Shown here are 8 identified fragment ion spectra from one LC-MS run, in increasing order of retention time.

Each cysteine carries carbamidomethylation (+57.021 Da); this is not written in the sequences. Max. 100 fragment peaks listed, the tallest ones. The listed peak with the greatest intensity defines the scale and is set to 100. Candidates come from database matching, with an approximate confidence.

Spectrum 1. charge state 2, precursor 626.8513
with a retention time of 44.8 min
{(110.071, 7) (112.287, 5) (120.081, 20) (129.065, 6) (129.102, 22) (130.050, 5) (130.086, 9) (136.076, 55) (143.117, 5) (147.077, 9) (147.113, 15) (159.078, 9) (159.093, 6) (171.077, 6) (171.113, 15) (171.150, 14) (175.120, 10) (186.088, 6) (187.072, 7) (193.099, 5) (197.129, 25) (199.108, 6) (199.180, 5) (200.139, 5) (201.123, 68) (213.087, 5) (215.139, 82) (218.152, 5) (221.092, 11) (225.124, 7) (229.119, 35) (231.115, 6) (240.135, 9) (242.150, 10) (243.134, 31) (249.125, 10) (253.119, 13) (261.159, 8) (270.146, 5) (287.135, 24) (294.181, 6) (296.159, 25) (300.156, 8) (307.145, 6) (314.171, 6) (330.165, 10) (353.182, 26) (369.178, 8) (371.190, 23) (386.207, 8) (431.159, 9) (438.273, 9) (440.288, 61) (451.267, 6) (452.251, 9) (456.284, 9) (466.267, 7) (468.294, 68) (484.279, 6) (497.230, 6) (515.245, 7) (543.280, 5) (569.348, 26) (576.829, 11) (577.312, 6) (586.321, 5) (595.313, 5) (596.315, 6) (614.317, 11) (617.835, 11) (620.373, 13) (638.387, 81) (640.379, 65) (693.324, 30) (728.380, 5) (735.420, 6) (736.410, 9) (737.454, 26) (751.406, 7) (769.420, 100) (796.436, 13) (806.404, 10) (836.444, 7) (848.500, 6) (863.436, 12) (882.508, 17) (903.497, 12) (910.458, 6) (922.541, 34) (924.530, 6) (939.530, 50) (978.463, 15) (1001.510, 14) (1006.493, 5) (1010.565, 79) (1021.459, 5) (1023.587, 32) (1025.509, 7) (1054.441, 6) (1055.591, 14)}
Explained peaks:
y1 175.120
y4 468.294
y5 569.348
y6 640.379
y7 769.420
y8 882.508
y9 939.530
y10 1010.565
b2 243.134
b3 314.171
b4 371.190
b5 484.279
y4-NH3 451.267
y7-H2O 751.406
b2-H2O 225.124
b3-H2O 296.159
b4-H2O 353.182
b5-H2O 466.267
b6-H2O 595.313
a2 215.139
a5 456.284
prec-H2O(2+) 617.835
IAG internal 242.150
ATP internal 270.146
PPV internal 294.181
GLE internal 300.156
Likeliest peptide: EIAGLEATPPVR - 0.99
Monoisotopic mass: 1251.6823 Da | Bonds covered: 8 of 11

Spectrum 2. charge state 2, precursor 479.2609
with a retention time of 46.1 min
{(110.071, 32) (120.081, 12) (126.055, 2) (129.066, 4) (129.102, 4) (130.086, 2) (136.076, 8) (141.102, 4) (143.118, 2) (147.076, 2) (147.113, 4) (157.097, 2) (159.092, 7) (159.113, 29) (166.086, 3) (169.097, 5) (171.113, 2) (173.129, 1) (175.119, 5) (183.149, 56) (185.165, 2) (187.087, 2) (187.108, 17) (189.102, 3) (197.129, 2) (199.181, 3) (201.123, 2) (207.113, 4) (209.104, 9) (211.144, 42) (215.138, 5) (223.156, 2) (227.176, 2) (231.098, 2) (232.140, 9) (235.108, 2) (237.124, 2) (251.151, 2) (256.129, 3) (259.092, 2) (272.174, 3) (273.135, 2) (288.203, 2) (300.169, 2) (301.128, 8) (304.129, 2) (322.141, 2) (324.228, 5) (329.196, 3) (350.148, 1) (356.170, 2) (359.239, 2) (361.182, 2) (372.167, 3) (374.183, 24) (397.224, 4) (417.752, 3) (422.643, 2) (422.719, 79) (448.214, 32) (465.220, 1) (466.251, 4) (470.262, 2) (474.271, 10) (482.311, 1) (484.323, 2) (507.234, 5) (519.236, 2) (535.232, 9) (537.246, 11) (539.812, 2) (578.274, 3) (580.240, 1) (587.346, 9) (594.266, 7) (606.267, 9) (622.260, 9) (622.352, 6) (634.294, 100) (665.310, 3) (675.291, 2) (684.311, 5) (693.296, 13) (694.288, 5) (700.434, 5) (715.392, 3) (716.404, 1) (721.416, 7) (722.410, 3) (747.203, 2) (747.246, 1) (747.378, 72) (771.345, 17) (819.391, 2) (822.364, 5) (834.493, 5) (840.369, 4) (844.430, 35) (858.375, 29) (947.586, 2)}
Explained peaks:
y1 175.119
y2 232.140
y3 361.182
y4 448.214
y5 634.294
y6 747.378
y7 844.430
y7(2+) 422.719
b2 211.144
b3 324.228
a2 183.149
LW-CO internal 272.174
LW internal 300.169
PLW internal 397.224
immonium W 159.092
Likeliest peptide: LPLWSEGR - 0.99
Monoisotopic mass: 956.5080 Da | Bonds covered: 7 of 7

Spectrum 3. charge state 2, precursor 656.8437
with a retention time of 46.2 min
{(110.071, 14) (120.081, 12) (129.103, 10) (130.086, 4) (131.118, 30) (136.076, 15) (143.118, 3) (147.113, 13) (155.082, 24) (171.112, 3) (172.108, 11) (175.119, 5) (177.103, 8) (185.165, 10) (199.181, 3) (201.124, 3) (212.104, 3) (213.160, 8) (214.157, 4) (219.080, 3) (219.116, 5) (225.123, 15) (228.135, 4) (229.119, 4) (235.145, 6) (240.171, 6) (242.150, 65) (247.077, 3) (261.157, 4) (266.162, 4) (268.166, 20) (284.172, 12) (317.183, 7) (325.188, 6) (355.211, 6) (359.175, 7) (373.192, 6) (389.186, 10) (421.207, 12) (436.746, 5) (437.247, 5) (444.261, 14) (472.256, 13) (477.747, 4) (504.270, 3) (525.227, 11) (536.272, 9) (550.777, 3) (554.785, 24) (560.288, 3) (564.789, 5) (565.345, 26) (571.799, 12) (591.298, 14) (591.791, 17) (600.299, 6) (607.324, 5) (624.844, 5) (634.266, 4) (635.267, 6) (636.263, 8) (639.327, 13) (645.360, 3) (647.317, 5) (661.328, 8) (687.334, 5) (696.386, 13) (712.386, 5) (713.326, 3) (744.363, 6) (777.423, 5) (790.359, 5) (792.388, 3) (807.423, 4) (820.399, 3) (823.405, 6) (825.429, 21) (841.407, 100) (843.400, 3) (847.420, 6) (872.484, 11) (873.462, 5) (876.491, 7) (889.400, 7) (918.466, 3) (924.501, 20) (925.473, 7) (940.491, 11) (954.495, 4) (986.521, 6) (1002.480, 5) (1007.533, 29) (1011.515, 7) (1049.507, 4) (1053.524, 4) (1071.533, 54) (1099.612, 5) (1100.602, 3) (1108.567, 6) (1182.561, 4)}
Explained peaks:
y1 147.113
y2 284.172
y3 355.211
y5 565.345
y6 696.386
y7 825.429
y8 924.501
y9 1071.533
y9(2+) 536.272
y10(2+) 600.299
b2 242.150
b3 389.186
y1-H2O 129.103
y1-NH3 130.086
y2-H2O 266.162
y7-H2O 807.423
y9-CH4SO 1007.533
y9-H2O 1053.524
y9-CH4SO(2+) 504.270
y10-NH3 1182.561
y10-H2O(2+) 591.298
y10-NH3(2+) 591.791
b2-NH3 225.123
b3-CH4SO 325.188
a2 214.157
prec-CH4SO(2+) 624.844
immonium H 110.071
Likeliest peptide: LQM[Oxidation]VEMPLAHK - 0.95
Monoisotopic mass: 1311.6679 Da | Bonds covered: 9 of 10

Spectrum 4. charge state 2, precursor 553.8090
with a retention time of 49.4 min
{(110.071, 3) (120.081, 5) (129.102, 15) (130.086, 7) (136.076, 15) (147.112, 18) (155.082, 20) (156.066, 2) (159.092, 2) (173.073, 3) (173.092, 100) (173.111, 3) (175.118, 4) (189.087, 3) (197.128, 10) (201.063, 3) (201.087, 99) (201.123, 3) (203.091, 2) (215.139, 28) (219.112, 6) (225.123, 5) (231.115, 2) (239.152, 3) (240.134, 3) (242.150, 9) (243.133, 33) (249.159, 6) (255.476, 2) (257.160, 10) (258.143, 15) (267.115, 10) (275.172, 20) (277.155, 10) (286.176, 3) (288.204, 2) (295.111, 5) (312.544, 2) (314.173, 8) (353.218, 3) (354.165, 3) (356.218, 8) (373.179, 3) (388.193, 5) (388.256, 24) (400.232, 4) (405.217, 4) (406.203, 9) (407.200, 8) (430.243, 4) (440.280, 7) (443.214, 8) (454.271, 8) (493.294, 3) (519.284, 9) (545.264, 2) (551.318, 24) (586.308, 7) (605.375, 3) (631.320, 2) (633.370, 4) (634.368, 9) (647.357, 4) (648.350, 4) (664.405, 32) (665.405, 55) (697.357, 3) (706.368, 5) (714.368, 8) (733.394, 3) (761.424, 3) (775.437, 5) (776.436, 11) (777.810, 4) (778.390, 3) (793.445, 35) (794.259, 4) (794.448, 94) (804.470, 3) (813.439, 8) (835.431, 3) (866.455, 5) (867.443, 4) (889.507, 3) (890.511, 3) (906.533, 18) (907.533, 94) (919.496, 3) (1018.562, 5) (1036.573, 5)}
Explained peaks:
y1 147.112
y2 275.172
y3 388.256
y4 551.318
y5 664.405
y6 793.445
y7 906.533
b2 201.087
b3 314.173
b4 443.214
y1-H2O 129.102
y1-NH3 130.086
y2-H2O 257.160
y2-NH3 258.143
y6-H2O 775.437
y7-NH3 889.507
a2 173.092
a3 286.176
EI-CO internal 215.139
EI-H2O internal 225.123
LQ internal 242.150
EI internal 243.133
LY-CO internal 249.159
LY internal 277.155
IEL internal 356.218
YLQ internal 405.217
IELY internal 519.284
immonium Y 136.076
y7-NH3 M+1 890.511
Likeliest peptide: AEIELYLQK - 0.99
Monoisotopic mass: 1105.6019 Da | Bonds covered: 7 of 8

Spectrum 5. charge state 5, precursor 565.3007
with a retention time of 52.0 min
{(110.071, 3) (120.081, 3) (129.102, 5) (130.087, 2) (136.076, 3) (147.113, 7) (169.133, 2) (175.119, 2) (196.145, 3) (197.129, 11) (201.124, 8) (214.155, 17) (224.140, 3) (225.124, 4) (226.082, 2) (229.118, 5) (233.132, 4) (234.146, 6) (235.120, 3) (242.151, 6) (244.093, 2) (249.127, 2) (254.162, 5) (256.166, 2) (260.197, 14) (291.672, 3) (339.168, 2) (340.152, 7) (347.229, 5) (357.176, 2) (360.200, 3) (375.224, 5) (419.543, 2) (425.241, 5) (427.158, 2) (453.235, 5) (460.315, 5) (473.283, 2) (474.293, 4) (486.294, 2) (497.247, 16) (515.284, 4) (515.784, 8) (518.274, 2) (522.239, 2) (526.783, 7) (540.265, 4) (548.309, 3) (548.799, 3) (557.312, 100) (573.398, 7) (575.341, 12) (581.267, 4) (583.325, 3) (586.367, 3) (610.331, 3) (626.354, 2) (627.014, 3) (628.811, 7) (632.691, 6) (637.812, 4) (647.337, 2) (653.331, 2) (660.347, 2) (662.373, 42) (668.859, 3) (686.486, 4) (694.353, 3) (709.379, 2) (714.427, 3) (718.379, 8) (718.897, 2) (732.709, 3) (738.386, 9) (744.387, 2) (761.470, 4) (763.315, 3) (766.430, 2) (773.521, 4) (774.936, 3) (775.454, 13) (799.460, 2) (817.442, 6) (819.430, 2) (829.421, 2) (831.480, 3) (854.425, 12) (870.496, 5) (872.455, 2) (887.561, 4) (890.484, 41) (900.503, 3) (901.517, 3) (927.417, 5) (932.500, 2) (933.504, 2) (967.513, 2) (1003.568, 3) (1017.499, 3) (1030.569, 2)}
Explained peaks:
y1 175.119
y3 360.200
y4 473.283
y5 586.367
y6 714.427
y9(2+) 526.783
y10(2+) 583.325
y12(2+) 668.859
y14(2+) 774.936
y15(2+) 831.480
y17(3+) 632.691
y19(3+) 709.379
y20(3+) 738.386
b2 254.162
b4 497.247
b4(2+) 249.127
b5 610.331
b8 927.417
b10(2+) 581.267
b11(2+) 637.812
b12(2+) 694.353
b15(2+) 829.421
y9-NH3(2+) 518.274
y12-NH3(2+) 660.347
b11-H2O(2+) 628.811
immonium H 110.071
Likeliest peptide: RPQDISDDPHLIVGNISNHQLIQGR - 0.99
Monoisotopic mass: 2821.4583 Da | Bonds covered: 16 of 24

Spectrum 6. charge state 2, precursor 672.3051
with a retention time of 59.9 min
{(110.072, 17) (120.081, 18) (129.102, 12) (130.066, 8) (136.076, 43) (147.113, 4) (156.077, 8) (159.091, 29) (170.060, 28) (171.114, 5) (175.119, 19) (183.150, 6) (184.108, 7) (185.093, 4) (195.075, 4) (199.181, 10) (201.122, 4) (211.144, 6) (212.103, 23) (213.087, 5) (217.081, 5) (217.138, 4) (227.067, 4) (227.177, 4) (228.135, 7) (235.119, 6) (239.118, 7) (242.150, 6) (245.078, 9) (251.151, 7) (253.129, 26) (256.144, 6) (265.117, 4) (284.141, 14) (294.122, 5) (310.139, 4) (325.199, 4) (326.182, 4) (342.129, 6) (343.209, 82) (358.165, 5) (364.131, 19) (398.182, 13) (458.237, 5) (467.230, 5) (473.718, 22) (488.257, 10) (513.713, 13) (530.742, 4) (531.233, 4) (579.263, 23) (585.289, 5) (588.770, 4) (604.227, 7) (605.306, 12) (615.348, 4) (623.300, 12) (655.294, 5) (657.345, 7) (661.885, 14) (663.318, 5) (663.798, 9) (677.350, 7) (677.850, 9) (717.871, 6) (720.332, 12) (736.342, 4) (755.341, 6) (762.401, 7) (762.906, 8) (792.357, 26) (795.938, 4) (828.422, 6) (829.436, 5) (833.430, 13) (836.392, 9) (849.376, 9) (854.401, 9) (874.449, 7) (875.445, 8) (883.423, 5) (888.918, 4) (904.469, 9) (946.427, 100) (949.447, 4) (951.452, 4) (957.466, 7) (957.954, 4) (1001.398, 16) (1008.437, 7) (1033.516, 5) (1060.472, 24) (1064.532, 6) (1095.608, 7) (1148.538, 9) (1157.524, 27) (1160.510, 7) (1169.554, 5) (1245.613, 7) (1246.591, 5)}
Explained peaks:
y1 175.119
y3 343.209
y4 458.237
y5 605.306
y6 720.332
y7 849.376
y8 946.427
y8(2+) 473.718
y9 1060.472
y9(2+) 530.742
y10 1157.524
y10(2+) 579.263
b2 284.141
b3 398.182
b8 1001.398
y3-H2O 325.199
y3-NH3 326.182
a2 256.144
prec-NH3(2+) 663.798
PN-CO internal 184.108
DP-CO internal 185.093
PN internal 212.103
DP internal 213.087
ED-CO internal 217.081
ED-H2O internal 227.067
ED internal 245.078
PED internal 342.129
PEDFD internal 604.227
immonium F 120.081
immonium W 159.091
Likeliest peptide: WPNPEDFDPAR - 0.99
Monoisotopic mass: 1342.5942 Da | Bonds covered: 9 of 10

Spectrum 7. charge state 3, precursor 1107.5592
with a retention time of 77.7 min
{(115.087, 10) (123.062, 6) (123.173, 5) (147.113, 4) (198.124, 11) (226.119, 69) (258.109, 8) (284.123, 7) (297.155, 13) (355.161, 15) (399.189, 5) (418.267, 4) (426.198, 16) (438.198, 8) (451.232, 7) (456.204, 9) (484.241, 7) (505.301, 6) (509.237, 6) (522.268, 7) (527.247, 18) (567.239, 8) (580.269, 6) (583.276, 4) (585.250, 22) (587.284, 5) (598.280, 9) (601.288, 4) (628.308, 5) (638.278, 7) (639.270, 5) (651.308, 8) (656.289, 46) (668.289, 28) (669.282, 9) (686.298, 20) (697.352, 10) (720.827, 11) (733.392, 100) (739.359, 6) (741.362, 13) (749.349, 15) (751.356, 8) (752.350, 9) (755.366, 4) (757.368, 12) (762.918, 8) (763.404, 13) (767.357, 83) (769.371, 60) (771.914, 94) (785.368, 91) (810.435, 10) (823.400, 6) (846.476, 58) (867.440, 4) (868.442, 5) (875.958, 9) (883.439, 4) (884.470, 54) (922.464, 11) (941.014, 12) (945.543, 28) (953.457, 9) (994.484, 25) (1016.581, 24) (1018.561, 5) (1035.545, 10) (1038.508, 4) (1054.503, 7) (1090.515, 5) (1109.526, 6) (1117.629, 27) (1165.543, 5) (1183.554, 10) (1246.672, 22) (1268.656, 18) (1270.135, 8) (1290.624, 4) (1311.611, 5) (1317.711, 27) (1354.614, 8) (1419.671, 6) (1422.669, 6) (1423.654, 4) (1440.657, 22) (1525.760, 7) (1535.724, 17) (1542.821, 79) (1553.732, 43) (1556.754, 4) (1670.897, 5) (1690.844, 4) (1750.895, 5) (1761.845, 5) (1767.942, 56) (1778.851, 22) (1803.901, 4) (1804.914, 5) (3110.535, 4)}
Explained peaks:
y1 147.113
y4 418.267
y5 505.301
y7 733.392
y8 846.476
y9 945.543
y10 1016.581
y11 1117.629
y12 1246.672
y13 1317.711
y15 1542.821
y15(2+) 771.914
y16 1670.897
y17 1767.942
y17(2+) 884.470
y18(2+) 941.014
y24(2+) 1268.656
b3 284.123
b4 355.161
b5 456.204
b6 585.250
b7 686.298
b8 785.368
b10 953.457
b11 1054.503
b12 1183.554
b13 1311.611
b14 1440.657
b15 1553.732
b17 1778.851
y15-H2O(2+) 762.918
y15-NH3(2+) 763.404
y17-NH3 1750.895
y17-NH3(2+) 875.958
b5-H2O 438.198
b6-H2O 567.239
b7-H2O 668.289
b8-H2O 767.357
b12-H2O 1165.543
b15-H2O 1535.724
a8 757.368
PQ-CO internal 198.124
PQ internal 226.119
EQ internal 258.109
PQA internal 297.155
PATE internal 399.189
PQAE internal 426.198
PQPQ internal 451.232
PQPQA internal 522.268
PATEQ internal 527.247
PMSSAL internal 587.284
PQAETA internal 598.280
PQPQAE internal 651.308
PATEQE internal 656.289
Likeliest peptide: PGEATETVPATEQELPQPQAETAVLPMSSALK - 0.99
Monoisotopic mass: 3319.6494 Da | Bonds covered: 24 of 31

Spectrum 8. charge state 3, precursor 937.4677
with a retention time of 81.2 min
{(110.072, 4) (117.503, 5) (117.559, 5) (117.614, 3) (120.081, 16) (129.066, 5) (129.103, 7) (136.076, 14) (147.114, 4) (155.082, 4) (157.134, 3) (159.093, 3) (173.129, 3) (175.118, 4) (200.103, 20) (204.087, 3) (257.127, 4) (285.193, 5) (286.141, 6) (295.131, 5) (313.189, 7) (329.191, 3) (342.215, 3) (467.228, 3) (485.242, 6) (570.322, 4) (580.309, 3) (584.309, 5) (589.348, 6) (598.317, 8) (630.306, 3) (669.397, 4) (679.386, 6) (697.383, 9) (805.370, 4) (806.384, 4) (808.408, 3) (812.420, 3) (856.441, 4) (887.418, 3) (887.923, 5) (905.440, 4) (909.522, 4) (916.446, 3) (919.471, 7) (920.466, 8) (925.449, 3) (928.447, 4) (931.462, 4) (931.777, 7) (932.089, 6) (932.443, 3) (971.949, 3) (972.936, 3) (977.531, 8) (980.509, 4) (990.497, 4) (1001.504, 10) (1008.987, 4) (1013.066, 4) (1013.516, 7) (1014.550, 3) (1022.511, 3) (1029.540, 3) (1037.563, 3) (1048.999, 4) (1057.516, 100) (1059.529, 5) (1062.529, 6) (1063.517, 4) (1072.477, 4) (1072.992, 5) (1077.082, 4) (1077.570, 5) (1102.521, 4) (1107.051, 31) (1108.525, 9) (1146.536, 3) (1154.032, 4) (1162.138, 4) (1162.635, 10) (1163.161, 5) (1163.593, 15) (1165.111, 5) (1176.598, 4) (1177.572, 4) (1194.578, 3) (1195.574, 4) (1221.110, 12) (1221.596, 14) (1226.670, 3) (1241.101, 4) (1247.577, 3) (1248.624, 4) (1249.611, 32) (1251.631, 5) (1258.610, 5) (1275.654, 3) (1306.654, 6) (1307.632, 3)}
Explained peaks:
y1 175.118
y3 329.191
y5 589.348
y9 1001.504
y11 1258.610
y16(2+) 887.418
y18(2+) 1008.987
y19(2+) 1057.516
y20(2+) 1107.051
y21(2+) 1163.593
y22(2+) 1221.110
y23(2+) 1249.611
b2 129.066
b3 200.103
b4 313.189
b6 485.242
b7 598.317
b8 697.383
b11 1037.563
b18(2+) 905.440
y19-NH3(2+) 1048.999
y23-NH3(2+) 1241.101
b6-H2O 467.228
b7-H2O 580.309
b8-H2O 679.386
b20-H2O(2+) 980.509
b22-H2O(2+) 1102.521
a4 285.193
a7 570.322
a8 669.397
prec-H2O(3+) 931.462
prec-NH3(3+) 931.777
PG internal 155.082
LGD internal 286.141
immonium F 120.081
y16(2+) M+1 887.923
Likeliest peptide: GAALGDLVPSRPPSFSPCPAEDLFPGR - 0.99
Monoisotopic mass: 2809.3857 Da | Bonds covered: 14 of 26

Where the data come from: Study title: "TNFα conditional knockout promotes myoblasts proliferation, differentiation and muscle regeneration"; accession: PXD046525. The origin of the sample is Mus musculus. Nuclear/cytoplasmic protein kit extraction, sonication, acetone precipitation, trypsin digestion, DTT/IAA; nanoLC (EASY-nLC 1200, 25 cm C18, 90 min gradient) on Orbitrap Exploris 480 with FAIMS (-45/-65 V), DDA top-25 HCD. The sample: material: primary myoblasts; genotype: floxed control (Tnf flox); time: 2 days differentiation; extract: nuclear protein fraction. Peptides were produced with trypsin as the protease. Spectra from Orbitrap Exploris 480, fragmentation method HCD.